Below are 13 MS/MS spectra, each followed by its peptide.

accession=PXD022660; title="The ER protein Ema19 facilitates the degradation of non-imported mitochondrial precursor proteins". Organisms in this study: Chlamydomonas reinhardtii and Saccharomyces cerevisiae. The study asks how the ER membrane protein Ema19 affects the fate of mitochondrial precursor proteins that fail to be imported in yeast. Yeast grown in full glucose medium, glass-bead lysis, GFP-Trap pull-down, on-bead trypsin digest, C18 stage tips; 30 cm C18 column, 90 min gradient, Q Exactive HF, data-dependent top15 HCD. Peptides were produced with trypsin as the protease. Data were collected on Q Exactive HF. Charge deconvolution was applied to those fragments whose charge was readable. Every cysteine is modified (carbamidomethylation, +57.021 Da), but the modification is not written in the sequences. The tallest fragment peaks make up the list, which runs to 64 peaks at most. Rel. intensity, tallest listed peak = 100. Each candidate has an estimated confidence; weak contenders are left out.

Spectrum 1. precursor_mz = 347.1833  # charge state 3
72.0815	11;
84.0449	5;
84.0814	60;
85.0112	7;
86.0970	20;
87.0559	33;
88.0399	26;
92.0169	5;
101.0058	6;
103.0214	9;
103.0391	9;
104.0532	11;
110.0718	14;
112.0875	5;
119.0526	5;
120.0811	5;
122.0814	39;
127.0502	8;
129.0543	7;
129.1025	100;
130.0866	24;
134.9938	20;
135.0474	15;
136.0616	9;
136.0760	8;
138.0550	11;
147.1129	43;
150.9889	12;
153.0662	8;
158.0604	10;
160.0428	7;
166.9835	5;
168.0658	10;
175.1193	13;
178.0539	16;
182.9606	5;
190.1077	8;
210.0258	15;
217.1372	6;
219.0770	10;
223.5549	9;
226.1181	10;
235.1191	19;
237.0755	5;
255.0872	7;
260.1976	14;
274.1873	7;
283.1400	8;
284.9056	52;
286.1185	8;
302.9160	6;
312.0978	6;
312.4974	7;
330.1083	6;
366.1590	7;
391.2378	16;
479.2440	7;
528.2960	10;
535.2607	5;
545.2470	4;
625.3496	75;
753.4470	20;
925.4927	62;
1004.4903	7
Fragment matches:
  84.0814 immonium K-NH3
  86.0970 immonium L/I
  87.0559 a1
  88.0399 immonium D
  104.0532 immonium M
  110.0718 immonium H
  129.1025 y1-H2O
  130.0866 y1-NH3
  147.1129 y1
  260.1976 y2
  366.1590 int. PHM
  391.2378 y3
  479.2440 int. PHML
  528.2960 y4
  625.3496 y5
  753.4470 y6
  925.4927 y8
Top candidate: NGDKPHMLK (confident, 99%)
Calculated monoisotopic mass: 1038.5280 Da; Species: Saccharomyces cerevisiae; Stretches of unproven order: G2-D3

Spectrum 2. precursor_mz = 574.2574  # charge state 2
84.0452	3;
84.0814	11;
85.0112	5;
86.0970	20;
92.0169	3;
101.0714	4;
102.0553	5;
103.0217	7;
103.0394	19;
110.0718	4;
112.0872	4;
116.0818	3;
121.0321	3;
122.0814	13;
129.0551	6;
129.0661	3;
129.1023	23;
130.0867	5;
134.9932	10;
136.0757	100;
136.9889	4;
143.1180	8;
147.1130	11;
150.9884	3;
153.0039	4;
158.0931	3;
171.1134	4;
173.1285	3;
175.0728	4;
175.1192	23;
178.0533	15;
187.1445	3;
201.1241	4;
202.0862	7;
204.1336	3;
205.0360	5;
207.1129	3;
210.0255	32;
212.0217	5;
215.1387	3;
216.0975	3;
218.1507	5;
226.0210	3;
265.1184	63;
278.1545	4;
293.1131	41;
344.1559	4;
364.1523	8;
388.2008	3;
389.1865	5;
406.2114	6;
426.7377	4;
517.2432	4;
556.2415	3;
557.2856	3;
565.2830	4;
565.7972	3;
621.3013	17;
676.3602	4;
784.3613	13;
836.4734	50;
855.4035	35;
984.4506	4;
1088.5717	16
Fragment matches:
  84.0452 immonium E-H2O
  84.0814 immonium K-NH3
  101.0714 immonium Q
  102.0553 immonium E
  129.1023 y1-H2O
  130.0867 y1-NH3
  136.0757 immonium Y
  147.1130 y1
  216.0975 int. SQ
  265.1184 a2
  278.1545 y2
  293.1131 b2
  344.1559 int. SQQ
  364.1523 b3
  388.2008 y3-H2O
  389.1865 y3-NH3
  406.2114 y3
  517.2432 y4-NH3
  621.3013 y5
  784.3613 y6
  855.4035 y7
  984.4506 y8
Top candidate: YEAYSQQMK (confident, 99%)
Calculated monoisotopic mass: 1146.5016 Da; Species: Saccharomyces cerevisiae; Stretches of unproven order: S5-Q6

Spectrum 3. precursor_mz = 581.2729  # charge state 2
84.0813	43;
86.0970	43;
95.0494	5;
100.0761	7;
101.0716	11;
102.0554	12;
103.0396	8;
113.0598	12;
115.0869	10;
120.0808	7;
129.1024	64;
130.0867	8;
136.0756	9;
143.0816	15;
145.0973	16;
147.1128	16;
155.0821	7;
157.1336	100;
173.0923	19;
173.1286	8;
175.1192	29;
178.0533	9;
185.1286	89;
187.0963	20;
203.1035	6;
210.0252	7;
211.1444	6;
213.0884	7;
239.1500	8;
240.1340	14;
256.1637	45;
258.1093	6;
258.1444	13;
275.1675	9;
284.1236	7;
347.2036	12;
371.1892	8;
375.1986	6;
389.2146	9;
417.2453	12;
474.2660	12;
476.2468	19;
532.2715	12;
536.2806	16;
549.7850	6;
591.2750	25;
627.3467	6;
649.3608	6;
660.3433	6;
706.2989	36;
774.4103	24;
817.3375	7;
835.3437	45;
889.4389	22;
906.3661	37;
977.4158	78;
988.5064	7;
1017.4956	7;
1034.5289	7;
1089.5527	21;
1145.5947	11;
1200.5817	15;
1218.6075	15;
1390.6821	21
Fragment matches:
  86.0970 immonium L/I
  102.0554 immonium E
  115.0869 int. AA-CO
  143.0816 int. AA
  145.0973 int. AT-CO
  155.0821 int. AT-H2O
  157.1336 a2
  173.0923 int. AT
  175.1192 y1
  185.1286 b2
  256.1637 b3
  347.2036 y3
  476.2468 y4
  591.2750 y5
  706.2989 y6
  817.3375 y7-H2O
  835.3437 y7
  977.4158 y9
Top candidate: ALAAEDDEATR (confident, 99%)
Calculated monoisotopic mass: 1160.5309 Da; Species: Saccharomyces cerevisiae; Stretches of unproven order: A1-L2, A9-T10

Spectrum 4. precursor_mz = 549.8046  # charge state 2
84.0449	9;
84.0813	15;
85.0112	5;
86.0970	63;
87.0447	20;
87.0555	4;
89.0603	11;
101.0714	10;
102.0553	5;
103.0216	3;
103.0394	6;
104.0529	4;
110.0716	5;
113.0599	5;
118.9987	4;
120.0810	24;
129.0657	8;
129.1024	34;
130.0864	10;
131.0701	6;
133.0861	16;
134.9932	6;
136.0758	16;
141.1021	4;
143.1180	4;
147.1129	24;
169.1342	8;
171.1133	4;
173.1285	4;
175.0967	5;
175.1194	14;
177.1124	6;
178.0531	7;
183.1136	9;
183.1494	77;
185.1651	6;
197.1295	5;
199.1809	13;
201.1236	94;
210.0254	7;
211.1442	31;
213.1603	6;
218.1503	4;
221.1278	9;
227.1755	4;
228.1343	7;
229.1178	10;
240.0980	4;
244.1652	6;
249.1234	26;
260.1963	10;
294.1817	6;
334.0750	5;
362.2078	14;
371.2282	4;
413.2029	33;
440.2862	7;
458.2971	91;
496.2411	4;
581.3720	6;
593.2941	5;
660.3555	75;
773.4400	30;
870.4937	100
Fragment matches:
  84.0813 immonium K-NH3
  86.0970 immonium L/I
  129.1024 y1-H2O
  130.0864 y1-NH3
  147.1129 y1
  183.1494 int. LP-CO
  201.1236 a2
  211.1442 int. LP
  229.1178 b2
  260.1963 y2
  413.2029 int. PISD
  440.2862 y4-H2O
  458.2971 y4
  660.3555 y6
  773.4400 y7
  870.4937 y8
Top candidate: DLPISDPTLK (confident, 99%)
Calculated monoisotopic mass: 1097.5968 Da; Species: Saccharomyces cerevisiae; Stretches of unproven order: D1-L2, S5-D6, P7-T8

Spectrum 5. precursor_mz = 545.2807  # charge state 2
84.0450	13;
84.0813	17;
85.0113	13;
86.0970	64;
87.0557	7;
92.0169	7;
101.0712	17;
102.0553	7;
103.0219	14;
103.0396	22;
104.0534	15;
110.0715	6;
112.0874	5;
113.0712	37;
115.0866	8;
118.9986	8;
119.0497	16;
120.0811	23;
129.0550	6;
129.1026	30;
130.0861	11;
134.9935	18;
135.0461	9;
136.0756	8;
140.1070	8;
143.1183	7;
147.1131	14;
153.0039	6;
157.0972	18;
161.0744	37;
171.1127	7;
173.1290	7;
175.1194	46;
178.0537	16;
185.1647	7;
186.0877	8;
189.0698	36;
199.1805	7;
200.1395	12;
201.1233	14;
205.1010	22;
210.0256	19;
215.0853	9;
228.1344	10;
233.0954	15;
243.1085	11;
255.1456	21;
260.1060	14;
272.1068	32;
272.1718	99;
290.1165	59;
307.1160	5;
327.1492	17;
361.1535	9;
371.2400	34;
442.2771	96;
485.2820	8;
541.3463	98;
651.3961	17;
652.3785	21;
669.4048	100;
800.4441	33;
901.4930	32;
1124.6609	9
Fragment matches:
  84.0450 immonium Q-NH3
  101.0712 immonium Q
  104.0534 immonium M
  112.0874 immonium R-NH3
  143.1183 int. VA-CO
  161.0744 a2
  171.1127 int. VA
  175.1194 y1
  189.0698 b2
  200.1395 int. QV-CO
  205.1010 int. MT-CO
  215.0853 int. MT-H2O
  228.1344 int. QV
  233.0954 int. MT
  255.1456 y2-NH3
  260.1060 int. MQ
  272.1068 b3-H2O
  272.1718 y2
  290.1165 b3
  361.1535 int. TMQ
  371.2400 y3
  442.2771 y4
  541.3463 y5
  652.3785 y6-NH3
  669.4048 y6
  800.4441 y7
  901.4930 y8
Top candidate: GMTMQVAVPR (confident, 99%)
Calculated monoisotopic mass: 1088.5471 Da; Species: Saccharomyces cerevisiae; Stretches of unproven order: G1-M2

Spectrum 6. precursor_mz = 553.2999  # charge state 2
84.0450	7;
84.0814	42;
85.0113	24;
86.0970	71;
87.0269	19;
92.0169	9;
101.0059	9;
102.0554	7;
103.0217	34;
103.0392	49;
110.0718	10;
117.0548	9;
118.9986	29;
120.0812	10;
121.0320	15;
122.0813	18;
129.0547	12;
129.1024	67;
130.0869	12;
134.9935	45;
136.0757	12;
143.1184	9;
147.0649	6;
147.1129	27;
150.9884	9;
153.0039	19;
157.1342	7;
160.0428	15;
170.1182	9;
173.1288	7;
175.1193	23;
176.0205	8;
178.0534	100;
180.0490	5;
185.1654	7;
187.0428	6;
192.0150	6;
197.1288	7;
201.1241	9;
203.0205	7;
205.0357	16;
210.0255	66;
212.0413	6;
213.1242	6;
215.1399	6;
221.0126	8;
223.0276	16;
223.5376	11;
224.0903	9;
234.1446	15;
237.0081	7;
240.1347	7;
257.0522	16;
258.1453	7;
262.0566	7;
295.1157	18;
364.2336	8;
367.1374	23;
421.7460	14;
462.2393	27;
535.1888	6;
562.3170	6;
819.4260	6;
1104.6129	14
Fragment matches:
  84.0814 immonium K-NH3
  86.0970 immonium L/I
  129.1024 y1-H2O
  130.0869 y1-NH3
  147.1129 y1
  234.1446 y2
  462.2393 y4
Top candidate: KSLDSIPMSK (fairly confident, 90%)
Calculated monoisotopic mass: 1104.5849 Da; Species: Saccharomyces cerevisiae; Stretches of unproven order: K1-I6, P7-M8

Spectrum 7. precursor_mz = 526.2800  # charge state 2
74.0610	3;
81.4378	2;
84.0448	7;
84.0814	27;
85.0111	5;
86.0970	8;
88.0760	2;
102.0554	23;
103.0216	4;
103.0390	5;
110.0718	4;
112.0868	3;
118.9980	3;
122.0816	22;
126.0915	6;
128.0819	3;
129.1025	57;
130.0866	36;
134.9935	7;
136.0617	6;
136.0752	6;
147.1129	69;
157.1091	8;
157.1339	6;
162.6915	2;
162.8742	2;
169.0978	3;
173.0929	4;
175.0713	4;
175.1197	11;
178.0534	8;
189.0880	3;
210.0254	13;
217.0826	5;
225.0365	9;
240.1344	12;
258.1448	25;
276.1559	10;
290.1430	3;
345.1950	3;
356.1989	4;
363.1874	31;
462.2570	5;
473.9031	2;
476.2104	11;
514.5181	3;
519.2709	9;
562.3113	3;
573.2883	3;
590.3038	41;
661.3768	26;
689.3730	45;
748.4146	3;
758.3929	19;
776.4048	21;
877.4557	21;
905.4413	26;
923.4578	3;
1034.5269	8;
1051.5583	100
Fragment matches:
  84.0448 immonium E-H2O
  84.0814 immonium K-NH3
  102.0554 immonium E
  112.0868 immonium R-NH3
  129.1025 y1-H2O
  130.0866 y1-NH3
  136.0752 immonium Y
  147.1129 y1
  189.0880 int. SE-CO
  217.0826 int. SE
  258.1448 y2-H2O
  276.1559 y2
  363.1874 y3
  462.2570 y4
  519.2709 b4
  562.3113 a5
  590.3038 b5
  661.3768 a6
  689.3730 b6
  748.4146 a7
  758.3929 b7-H2O
  776.4048 b7
  877.4557 a8
  905.4413 b8
  1051.5583 p
Top candidate: RQAYAVSEK (confident, 99%)
Calculated monoisotopic mass: 1050.5458 Da; Stretches of unproven order: R1-Y4

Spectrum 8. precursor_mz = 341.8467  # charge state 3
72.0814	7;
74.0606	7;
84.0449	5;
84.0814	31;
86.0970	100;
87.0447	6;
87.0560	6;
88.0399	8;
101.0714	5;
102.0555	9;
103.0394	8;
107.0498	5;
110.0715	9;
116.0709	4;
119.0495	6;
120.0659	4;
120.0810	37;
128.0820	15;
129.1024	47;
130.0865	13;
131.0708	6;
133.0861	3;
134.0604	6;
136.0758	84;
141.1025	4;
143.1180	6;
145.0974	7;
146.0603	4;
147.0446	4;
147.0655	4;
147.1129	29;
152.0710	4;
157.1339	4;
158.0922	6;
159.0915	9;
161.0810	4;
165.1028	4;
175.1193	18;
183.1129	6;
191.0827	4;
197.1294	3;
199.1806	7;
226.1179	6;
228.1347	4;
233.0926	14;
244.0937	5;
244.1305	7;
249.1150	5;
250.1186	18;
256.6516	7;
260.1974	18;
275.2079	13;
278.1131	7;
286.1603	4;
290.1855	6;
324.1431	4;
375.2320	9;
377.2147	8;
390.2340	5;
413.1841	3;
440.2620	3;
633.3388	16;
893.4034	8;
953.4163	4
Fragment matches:
  74.0606 y1²⁺
  84.0814 immonium K-NH3
  86.0970 immonium L/I
  87.0560 immonium N
  88.0399 immonium D
  129.1024 y1-H2O
  130.0865 y1-NH3
  136.0758 immonium Y
  147.1129 y1
  159.0915 immonium W
  228.1347 b2
  275.2079 y2
  390.2340 y3
  633.3388 y5
Top candidate: LNYGWDKK (confident, 98%)
Calculated monoisotopic mass: 1022.5185 Da; Species: Saccharomyces cerevisiae; Stretches of unproven order: L1-N2, G4-W5

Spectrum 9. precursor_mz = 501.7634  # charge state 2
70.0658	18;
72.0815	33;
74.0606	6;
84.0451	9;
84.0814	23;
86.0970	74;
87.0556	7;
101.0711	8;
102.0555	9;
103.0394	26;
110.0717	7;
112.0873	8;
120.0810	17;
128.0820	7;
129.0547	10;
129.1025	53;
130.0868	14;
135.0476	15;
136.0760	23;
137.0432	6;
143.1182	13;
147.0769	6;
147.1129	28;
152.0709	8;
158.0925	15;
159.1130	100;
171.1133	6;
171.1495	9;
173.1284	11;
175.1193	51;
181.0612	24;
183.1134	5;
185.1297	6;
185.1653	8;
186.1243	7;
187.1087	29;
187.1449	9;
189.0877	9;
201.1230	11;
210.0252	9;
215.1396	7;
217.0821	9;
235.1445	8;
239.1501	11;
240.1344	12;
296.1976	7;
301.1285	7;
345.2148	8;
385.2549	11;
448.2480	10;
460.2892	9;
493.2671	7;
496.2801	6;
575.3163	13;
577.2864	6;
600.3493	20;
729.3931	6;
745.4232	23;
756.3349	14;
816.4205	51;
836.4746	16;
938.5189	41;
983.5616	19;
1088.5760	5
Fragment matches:
  70.0658 immonium P
  72.0815 immonium V
  74.0606 immonium T
  84.0451 immonium E-H2O
  86.0970 immonium L/I
  87.0556 immonium N
  102.0555 immonium E
  112.0873 immonium R-NH3
  158.0925 y1-NH3
  159.1130 a2
  175.1193 y1
  187.1087 b2
  235.1445 y4-NH3²⁺
  385.2549 y3
  600.3493 y5
  729.3931 y6
  816.4205 y7
Top candidate: SVSENTPIR (confident, 99%)
Calculated monoisotopic mass: 1001.5142 Da; Species: Saccharomyces cerevisiae; Stretches of unproven order: S1-V2, N5-T6, P7-I8

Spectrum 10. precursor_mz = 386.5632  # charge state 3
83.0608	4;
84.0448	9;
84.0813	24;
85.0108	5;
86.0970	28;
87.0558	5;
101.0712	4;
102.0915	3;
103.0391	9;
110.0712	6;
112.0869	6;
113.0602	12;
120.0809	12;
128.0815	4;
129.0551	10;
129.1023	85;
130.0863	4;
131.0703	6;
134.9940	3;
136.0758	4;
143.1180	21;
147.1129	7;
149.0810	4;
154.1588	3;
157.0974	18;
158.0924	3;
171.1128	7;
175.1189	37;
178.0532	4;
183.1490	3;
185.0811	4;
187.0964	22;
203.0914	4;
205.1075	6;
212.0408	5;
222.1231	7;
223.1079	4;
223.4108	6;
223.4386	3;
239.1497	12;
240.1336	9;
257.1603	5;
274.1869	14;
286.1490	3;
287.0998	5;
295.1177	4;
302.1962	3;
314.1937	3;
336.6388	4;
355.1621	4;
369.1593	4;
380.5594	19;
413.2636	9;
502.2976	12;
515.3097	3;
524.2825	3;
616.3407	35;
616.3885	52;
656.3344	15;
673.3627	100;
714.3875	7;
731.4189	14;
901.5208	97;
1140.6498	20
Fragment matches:
  84.0448 immonium Q-NH3
  84.0813 immonium K-NH3
  86.0970 immonium L/I
  101.0712 a1
  112.0869 immonium R-NH3
  120.0809 b2-H2O²⁺
  149.0810 b3-NH3²⁺
  158.0924 y1-NH3
  175.1189 y1
  239.1497 b2-H2O
  240.1336 b2-NH3
  257.1603 b2
  314.1937 y2-NH3
  380.5594 p-H2O³⁺
  413.2636 y3-NH3
  515.3097 y9²⁺
  524.2825 b5-H2O
  616.3885 y5
  714.3875 y6-NH3
  731.4189 y6
  901.5208 y8
Top candidate: QKGIDSVVRR (confident, 99%)
Calculated monoisotopic mass: 1156.6677 Da; Species: Saccharomyces cerevisiae; Stretches of unproven order: G3-I4, S6-R9

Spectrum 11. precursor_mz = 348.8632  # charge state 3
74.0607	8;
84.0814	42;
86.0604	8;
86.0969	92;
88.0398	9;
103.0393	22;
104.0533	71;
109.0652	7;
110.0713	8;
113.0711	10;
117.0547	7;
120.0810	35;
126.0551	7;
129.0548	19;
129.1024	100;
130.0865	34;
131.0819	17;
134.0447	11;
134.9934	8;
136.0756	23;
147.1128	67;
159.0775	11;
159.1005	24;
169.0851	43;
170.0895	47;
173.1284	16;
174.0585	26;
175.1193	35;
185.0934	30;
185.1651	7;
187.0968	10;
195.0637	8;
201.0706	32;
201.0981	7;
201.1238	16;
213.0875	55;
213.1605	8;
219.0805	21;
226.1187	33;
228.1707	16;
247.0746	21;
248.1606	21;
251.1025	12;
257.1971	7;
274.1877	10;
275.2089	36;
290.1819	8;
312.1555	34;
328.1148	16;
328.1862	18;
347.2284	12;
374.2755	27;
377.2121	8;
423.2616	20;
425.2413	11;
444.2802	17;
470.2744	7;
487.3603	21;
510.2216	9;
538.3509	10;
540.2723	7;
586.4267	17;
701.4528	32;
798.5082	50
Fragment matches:
  74.0607 y1²⁺
  84.0814 immonium K-NH3
  86.0969 immonium L/I
  88.0398 immonium D
  104.0533 immonium M
  129.1024 y1-H2O
  130.0865 y1-NH3
  147.1128 y1
  219.0805 a2
  247.0746 b2
  257.1971 y2-H2O
  275.2089 y2
  312.1555 int. PDV
  328.1148 int. DPD
  328.1862 int. DVL
  374.2755 y3
  425.2413 int. PDVL
  487.3603 y4
  586.4267 y5
  701.4528 y6
  798.5082 y7
Top candidate: MDPDVLVKK (confident, 99%)
Calculated monoisotopic mass: 1043.5685 Da; Species: Saccharomyces cerevisiae; Stretches of unproven order: M1-D2

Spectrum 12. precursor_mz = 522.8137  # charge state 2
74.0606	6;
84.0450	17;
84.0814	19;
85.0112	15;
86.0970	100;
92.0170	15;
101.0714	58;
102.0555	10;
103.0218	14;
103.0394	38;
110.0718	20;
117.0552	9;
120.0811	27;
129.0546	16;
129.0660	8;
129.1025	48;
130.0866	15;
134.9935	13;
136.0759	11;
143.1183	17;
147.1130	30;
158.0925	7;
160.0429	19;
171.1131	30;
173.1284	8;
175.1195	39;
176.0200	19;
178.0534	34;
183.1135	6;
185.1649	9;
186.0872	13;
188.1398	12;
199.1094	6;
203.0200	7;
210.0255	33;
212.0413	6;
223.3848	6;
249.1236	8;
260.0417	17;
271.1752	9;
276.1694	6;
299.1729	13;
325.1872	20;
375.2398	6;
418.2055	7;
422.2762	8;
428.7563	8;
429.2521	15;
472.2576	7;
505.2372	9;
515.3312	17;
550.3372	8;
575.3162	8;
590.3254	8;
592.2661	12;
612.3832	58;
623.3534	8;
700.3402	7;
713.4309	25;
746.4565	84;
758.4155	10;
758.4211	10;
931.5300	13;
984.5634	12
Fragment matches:
  84.0450 immonium Q-NH3
  84.0814 immonium K-NH3
  86.0970 immonium L/I
  101.0714 immonium Q
  120.0811 immonium F
  129.1025 y1-H2O
  130.0866 y1-NH3
  143.1183 a2
  147.1130 y1
  171.1131 b2
  271.1752 a3
  299.1729 b3
  325.1872 int. QPV
  422.2762 y3
  429.2521 y7-NH3²⁺
  472.2576 int. PVQF
  550.3372 y4
  623.3534 b6
  746.4565 y6
  931.5300 y8
Top candidate: IGQPVQFKK (confident, 99%)
Calculated monoisotopic mass: 1043.6128 Da; Species: Saccharomyces cerevisiae; Stretches of unproven order: P4-V5, F7-K8

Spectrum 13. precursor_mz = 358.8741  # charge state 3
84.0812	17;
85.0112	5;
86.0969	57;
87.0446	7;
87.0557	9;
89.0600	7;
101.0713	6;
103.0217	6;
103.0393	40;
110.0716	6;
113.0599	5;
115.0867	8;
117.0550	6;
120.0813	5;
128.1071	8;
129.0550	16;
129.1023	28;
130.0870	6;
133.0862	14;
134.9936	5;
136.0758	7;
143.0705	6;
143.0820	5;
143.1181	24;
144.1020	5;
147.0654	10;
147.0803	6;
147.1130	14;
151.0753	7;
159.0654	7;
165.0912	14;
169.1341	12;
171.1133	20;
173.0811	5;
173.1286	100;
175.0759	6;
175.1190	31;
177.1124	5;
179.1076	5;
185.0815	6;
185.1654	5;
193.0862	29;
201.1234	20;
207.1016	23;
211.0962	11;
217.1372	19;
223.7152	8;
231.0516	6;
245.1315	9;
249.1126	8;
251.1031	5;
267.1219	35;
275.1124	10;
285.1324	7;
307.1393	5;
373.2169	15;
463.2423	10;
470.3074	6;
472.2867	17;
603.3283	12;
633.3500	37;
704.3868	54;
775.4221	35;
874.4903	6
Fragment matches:
  84.0812 immonium K-NH3
  86.0969 immonium L/I
  173.1286 a2
  175.1190 y1
  201.1234 b2
  463.2423 y3
  633.3500 y5
  704.3868 y6
  775.4221 y7
  874.4903 y8
Top candidate: SLVAAGLCKR (confident, 99%)
Calculated monoisotopic mass: 1073.6015 Da; Stretches of unproven order: S1-L2, G6-L7, C8-K9